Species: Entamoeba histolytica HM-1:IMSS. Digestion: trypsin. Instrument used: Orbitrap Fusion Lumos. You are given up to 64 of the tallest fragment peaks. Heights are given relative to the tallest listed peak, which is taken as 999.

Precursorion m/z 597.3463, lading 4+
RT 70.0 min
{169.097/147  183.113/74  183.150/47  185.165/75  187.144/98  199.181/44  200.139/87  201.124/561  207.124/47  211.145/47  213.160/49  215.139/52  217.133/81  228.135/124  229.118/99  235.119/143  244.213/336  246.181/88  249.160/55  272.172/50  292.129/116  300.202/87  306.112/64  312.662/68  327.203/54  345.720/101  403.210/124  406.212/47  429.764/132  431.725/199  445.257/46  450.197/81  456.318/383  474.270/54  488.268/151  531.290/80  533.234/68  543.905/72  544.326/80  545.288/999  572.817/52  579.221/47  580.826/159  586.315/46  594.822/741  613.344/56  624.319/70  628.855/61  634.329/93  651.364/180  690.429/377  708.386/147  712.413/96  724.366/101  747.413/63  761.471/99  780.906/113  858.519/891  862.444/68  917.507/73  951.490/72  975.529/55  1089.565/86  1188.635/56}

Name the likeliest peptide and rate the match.
DGVKPHIDINVLNIPAPHPLVK
Probability correct: 0.99
Other possibilities: n/a

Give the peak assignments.
int. PA = 169.10 | int. IP-28 = 183.15 | int. VL-28 = 185.17 | int. IN-28 = 200.14 | int. ID-28 = 201.12 | int. PH-28 = 207.12 | int. IP = 211.15 | int. VL = 213.16 | int. IN = 228.14 | int. ID = 229.12 | int. PH = 235.12 | y(2) = 246.18 | int. INV = 327.20 | y(6)^2 = 345.72 | int. PAPH = 403.21 | y(8)^2 = 429.76 | b(8)^2 = 431.73 | int. PHPL = 445.26 | y(4) = 456.32 | b(9)^2 = 488.27 | int. PHPLV = 544.33 | b(10)^2 = 545.29 | b(11)-17^2 = 586.32 | b(11)^2 = 594.82 | int. PAPHPL = 613.34 | b(6) = 634.33 | b(12)^2 = 651.36 | y(6) = 690.43 | b(13)^2 = 708.39 | b(7) = 747.41 | y(7) = 761.47 | y(8) = 858.52 | b(8) = 862.44 | b(9) = 975.53 | b(10) = 1089.57 | b(11) = 1188.64